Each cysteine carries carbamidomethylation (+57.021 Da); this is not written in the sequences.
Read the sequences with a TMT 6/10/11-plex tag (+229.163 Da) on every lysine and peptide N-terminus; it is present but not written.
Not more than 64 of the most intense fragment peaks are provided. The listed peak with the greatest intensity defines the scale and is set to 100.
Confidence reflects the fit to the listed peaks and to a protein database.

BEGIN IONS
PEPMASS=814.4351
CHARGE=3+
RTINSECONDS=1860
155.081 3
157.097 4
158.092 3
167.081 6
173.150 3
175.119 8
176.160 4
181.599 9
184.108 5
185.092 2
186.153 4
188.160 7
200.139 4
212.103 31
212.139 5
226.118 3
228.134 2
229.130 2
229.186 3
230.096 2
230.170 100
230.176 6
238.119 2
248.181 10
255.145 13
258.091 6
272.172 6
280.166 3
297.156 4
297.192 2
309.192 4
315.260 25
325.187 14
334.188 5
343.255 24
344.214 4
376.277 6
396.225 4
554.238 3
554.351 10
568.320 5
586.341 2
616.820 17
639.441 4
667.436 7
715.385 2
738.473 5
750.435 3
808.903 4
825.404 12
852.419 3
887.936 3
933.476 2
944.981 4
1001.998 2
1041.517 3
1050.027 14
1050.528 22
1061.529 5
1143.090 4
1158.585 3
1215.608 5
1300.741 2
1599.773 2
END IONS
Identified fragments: y1 +R at 175.12, y2 +P at 272.17, y6 at 568.32, y8 +PC at 825.40, y12^2 at 616.82, y16^2 at 808.90, y17^2 +S at 852.42, y18^2 +A at 887.94, y21^2 +PNL at 1050.03, b1 +L at 343.26, b3 +PN at 554.35, b4 +L at 667.44, b5 +A at 738.47, y1-17 at 158.09, y2-17 at 255.15, y10-17 at 1061.53, y11-17 at 1158.59, y12-17 at 1215.61, y16-17 at 1599.77, a1 at 315.26, a4 at 639.44, PGA internal at 226.12, PGAA internal at 297.16, PNL internal at 325.19, PNLA internal at 396.23, PCPGAA internal at 554.24, intact tag at 230.17, y21^2 isotope at 1050.53
Top candidate: LPNLASPSAEGPPRPCPGAAPR (prob. 0.90)
Formula: C103[13C]4H174N31[15N]O31S
Matched intensity: 66%
Bond coverage: 10 of 21
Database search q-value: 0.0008
Protein's organism: Rattus norvegicus
Precursor neutral mass: 2440.283 Da

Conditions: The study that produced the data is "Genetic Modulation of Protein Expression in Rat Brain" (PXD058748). Species: Rattus norvegicus. Recorded for this sample: material: whole brain. The proteins were cleaved with trypsin. Setup: Orbitrap Fusion, HCD.